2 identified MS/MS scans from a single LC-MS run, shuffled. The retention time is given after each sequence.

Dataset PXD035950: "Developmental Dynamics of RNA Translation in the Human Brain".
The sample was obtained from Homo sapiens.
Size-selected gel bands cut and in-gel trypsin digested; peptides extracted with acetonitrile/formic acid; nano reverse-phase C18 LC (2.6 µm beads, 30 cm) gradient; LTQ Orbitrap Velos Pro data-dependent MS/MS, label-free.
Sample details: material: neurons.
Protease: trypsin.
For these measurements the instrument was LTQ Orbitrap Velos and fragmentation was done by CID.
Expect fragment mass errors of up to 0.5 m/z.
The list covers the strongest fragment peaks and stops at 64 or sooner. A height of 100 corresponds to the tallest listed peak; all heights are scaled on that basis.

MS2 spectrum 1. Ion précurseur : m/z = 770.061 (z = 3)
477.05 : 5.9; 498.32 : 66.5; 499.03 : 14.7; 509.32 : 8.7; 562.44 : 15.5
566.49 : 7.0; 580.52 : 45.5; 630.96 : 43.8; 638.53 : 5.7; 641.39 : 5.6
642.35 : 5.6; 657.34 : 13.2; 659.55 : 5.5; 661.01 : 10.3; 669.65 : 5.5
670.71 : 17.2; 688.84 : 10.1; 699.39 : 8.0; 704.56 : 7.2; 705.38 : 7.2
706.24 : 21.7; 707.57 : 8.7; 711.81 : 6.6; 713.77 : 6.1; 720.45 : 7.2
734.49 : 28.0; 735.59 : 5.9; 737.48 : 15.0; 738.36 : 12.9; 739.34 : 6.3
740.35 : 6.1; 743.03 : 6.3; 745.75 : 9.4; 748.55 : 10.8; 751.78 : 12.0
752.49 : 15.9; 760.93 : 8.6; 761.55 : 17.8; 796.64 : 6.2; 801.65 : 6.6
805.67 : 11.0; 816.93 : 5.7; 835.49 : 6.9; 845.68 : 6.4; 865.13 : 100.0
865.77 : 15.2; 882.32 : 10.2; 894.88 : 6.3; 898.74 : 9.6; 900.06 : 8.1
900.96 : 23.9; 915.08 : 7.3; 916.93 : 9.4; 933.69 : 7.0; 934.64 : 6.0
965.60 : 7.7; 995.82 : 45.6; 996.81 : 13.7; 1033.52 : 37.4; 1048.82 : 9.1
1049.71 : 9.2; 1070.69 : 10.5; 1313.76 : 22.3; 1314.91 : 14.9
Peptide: ATAPPAAPAGEGGPPAPPPNLTSNR
Match confidence: 99%
Alternatives: none
Peak identities: y6 (704.56) | y7 (801.65) | y8 (898.74) | y9 (995.82) | y9 2+ (498.32) | y12 2+ (630.96) | y15 2+ (752.49) | y18 2+ (865.13) | y22 2+ (1033.52) | b6 (509.32) | b7 (580.52) | b9 (748.55) | b10 (805.67) | b16 (1313.76) | b17 2+ (706.24) | b21 2+ (916.93) | y10-NH3 (1049.71) | b7-H2O (562.44) | b18-H2O 2+ (745.75) | b13 or y10-H2O (1048.82) | y9 M+1 (996.81) | b16 M+1 (1314.91)
Retention time: 59.3 min

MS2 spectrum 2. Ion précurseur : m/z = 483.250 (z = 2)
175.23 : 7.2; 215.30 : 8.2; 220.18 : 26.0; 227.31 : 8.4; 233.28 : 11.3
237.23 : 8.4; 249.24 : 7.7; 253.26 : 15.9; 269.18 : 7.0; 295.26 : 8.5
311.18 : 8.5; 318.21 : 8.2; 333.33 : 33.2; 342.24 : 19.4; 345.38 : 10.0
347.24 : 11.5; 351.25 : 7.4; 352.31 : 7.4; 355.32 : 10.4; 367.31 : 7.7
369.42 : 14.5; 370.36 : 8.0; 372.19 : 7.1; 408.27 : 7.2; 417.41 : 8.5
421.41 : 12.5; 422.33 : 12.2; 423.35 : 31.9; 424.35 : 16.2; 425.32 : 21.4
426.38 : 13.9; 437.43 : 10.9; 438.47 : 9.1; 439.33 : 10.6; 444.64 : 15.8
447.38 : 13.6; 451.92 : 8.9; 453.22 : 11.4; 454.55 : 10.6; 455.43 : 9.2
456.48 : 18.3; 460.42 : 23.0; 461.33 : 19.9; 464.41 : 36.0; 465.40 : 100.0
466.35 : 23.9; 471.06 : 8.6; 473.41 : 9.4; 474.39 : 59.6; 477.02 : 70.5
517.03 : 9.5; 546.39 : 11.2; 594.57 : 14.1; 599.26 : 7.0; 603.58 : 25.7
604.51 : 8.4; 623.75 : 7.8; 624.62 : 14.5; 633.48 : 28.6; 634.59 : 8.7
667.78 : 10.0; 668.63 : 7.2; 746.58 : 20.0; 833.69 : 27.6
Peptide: LLDFGSLSN
Match confidence: 99%
Alternatives: none
Peak identities: y2 (220.18) | y3 (333.33) | y5 (477.02) | y6 (624.62) | b2 (227.31) | b3 (342.24) | b5 (546.39) | b6 (633.48) | b7 (746.58) | b8 (833.69) | precursor-H2O 2+ (474.39) | b6 M+1 (634.59)
Retention time: 81.6 min